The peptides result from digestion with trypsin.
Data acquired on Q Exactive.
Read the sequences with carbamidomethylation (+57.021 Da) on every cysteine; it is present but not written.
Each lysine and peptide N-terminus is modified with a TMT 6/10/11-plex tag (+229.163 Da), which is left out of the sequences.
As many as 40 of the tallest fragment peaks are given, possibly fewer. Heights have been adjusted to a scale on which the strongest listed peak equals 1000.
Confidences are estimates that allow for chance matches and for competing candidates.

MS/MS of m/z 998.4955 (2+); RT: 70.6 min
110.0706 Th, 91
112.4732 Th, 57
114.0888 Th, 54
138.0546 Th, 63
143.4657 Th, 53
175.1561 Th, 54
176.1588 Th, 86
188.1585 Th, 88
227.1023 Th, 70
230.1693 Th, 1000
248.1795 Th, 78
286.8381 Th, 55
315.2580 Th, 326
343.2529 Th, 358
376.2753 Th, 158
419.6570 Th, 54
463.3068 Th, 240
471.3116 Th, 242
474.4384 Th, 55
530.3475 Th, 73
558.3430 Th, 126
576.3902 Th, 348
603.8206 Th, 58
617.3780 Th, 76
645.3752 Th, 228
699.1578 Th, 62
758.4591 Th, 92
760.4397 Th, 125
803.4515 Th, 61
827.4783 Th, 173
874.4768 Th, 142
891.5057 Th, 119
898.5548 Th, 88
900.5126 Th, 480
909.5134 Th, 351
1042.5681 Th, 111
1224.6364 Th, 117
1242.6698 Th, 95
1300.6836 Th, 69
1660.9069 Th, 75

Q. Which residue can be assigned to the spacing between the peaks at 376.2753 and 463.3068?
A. Between the peaks lies a gap of 87.0315, matching serine (S), for which the residue mass is 87.0320.

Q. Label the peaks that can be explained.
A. 376.2753 = y1; 463.3068 = y2; 576.3902 = y3; 343.2529 = b1; 471.3116 = b2; 558.3430 = b3; 645.3752 = b4; 758.4591 = b5; 760.4397 = y5-H3PO4; 874.4768 = y6-H3PO4; 827.4783 = b6-H3PO4; 315.2580 = a1; 530.3475 = a3; 617.3780 = a4; 230.1693 = tag ion

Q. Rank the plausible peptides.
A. IQSSLS[Phospho]VNS[Phospho]DISK (prob. 99%)